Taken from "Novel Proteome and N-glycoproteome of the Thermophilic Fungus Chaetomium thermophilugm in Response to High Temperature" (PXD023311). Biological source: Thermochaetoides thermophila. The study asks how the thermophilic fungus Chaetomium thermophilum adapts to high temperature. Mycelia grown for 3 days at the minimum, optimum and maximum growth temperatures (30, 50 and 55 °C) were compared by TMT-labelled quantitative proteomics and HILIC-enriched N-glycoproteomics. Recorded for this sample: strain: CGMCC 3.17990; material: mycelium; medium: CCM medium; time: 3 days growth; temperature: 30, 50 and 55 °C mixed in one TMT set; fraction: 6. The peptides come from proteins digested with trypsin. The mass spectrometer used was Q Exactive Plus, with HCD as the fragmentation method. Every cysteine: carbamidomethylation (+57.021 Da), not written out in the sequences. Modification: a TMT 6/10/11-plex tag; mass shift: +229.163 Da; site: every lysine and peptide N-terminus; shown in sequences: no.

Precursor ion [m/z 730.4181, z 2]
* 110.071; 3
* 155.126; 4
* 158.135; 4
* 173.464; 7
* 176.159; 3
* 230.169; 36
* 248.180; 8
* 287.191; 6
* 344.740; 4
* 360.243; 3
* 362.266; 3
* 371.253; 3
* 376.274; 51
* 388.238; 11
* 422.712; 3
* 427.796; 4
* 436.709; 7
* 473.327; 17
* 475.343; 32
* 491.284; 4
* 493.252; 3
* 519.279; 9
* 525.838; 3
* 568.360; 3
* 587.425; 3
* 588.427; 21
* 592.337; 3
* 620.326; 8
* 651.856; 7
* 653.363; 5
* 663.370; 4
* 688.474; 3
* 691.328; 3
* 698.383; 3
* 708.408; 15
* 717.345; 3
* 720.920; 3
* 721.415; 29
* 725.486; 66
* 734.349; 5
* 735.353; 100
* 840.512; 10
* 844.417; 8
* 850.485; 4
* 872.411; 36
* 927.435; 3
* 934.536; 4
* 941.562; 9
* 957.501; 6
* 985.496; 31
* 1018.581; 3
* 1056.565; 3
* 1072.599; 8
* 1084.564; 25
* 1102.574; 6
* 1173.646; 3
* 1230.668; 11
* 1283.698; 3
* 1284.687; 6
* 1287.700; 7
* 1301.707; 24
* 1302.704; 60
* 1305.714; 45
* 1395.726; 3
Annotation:
376.274	y1 +K
475.343	y2 +V
588.427	y3 +L
725.486	y4 +H
840.512	y5 +D
941.562	y6 +T
1072.599	y7 +M
1173.646	y8 +T
287.191	b1 +G
388.238	b2 +T
519.279	b3 +M
620.326	b4 +T
735.353	b5 +D
872.411	b6 +H
436.709	b6++
985.496	b7 +L
493.252	b7++
1084.564	b8 +V
717.345	b5-H2O
360.243	a2
491.284	a3
844.417	a6
957.501	a7
1056.565	a8
721.415	precursor-H2O++
110.071	Imm-H
230.169	tag ion
Matches: {"GTMTDHLVK": 0.99}
PTMs: only the fixed ones | Chemical formula: C58[13C]8H112N14[15N]2O18S | Error: -3.7 ppm | Intensity explained: 64% | Backbone bonds with an ion: 8 of 8 | Taxon: Chaetomium thermophilum | Neutral mass: 1458.822 Da | Order taken from the database: none